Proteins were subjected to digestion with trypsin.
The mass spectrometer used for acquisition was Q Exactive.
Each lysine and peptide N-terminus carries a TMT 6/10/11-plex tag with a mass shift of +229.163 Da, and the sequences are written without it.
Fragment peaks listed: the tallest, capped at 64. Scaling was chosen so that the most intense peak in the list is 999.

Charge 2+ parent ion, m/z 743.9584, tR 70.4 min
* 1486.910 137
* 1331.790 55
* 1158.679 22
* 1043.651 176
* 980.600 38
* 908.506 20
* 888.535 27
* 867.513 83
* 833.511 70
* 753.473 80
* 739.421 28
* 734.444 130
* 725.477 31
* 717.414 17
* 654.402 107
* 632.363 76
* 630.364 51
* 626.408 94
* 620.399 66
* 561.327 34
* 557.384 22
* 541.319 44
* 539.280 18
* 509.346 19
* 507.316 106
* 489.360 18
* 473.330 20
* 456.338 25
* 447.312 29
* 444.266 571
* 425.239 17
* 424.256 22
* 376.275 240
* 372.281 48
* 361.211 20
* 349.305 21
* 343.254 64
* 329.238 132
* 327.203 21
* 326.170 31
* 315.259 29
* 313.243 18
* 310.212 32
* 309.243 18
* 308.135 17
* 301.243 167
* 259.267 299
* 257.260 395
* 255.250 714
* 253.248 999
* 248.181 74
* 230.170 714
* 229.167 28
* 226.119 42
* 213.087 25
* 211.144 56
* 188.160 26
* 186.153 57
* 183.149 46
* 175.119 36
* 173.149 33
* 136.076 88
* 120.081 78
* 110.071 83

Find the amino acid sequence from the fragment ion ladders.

The precursor, m/z 743.9584 with charge state 2+, has neutral mass 1485.902 Da.

Take water plus a proton (19.018) as the start and read the y series from the C-terminus:
y1 376.275: +357.257 = K(+229.16)
y2 507.316: +131.041 = M
y3 620.399: +113.083 = L/I
y4 734.444: +114.045 = N
y5 833.511: +99.067 = V
y7 1043.651: +210.140 = possibly L/I + P (order not shown)
y8 1158.679: +115.028 = D
From the last y ion to the whole peptide (MH+): 328.23 = V with the terminal +229.16

b series from the N-terminal end, starting value H+ (1.007):
b1 329.238: +328.231 = V with the terminal +229.16
b2 444.266: +115.028 = D
b3 541.319: +97.053 = P
b4 654.402: +113.083 = L/I
b5 753.473: +99.071 = V
b6 867.513: +114.040 = N
b7 980.600: +113.087 = L/I
MH+ less water exceeds the last b ion by 488.30, corresponding to possibly K(+229.16) + M (order not shown)

Match: VDPLVNLMK, calculated mass 1485.899 Da. Note that the steps do not separate L from I.

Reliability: 99%
Interpreted peaks:
230.170 tag ion
301.243 a1
310.212 int PLV
326.170 int DPL
327.203 int LVN
329.238 b1
376.275 y1
424.256 int PLVN
425.239 int DPLV
444.266 b2
507.316 y2
541.319 b3
620.399 y3
626.408 a4
654.402 b4
717.414 y4-NH3
725.477 a5
734.444 y4
753.473 b5
833.511 y5
867.513 b6
980.600 b7
1043.651 y7
1158.679 y8
1486.910 precursor